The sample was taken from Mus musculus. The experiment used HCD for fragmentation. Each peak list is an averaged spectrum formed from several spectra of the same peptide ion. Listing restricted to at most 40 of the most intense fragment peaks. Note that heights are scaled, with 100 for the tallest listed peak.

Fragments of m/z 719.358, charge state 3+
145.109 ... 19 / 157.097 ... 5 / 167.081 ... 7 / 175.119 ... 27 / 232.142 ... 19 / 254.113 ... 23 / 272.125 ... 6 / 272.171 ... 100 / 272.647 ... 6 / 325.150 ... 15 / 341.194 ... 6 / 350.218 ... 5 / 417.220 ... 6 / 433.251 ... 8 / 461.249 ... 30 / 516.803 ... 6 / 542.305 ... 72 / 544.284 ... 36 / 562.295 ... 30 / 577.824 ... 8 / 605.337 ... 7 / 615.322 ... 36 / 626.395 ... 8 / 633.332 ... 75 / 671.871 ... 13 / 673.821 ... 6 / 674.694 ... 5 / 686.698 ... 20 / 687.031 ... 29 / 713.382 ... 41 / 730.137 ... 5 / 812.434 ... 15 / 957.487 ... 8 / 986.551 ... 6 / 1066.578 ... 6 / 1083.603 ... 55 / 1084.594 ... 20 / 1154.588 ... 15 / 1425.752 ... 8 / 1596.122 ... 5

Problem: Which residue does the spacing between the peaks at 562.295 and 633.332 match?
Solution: The spacing of 71.037 matches alanine (A), whose residue mass is 71.037.

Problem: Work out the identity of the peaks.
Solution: 175.12: y1; 272.17: y2; 232.14: b1; 461.25: b3; 562.30: b4; 633.33: b5; 341.19: y3-H3PO4; 986.55: y8-H3PO4; 1083.60: y9-H3PO4; 542.31: y9-H3PO4++; 577.82: y10-H3PO4++; 1425.75: y13-H3PO4; 544.28: b4-H2O; 615.32: b5-H2O; 433.25: a3; 605.34: a5; 686.70: parent-H3PO4+++; 254.11: int(PSS-H2O); 272.13: int(PSS); 145.11: tag ion; 687.03: parent-H3PO4+++ isotope; 1084.59: y9-H3PO4 isotope

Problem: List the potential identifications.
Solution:
#1 (+144.10)-STQTAPSSAPSTGQK(+144.10)S(+79.97)PR | 95%

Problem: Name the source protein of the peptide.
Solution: Nuclear pore complex protein Nup214 (Nup214, Q80U93), residues 645 to 662.

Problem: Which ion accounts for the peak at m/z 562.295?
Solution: m/z: 562.295 | Ion: b4 | Description: the first 4 residues (STQT), charge 1+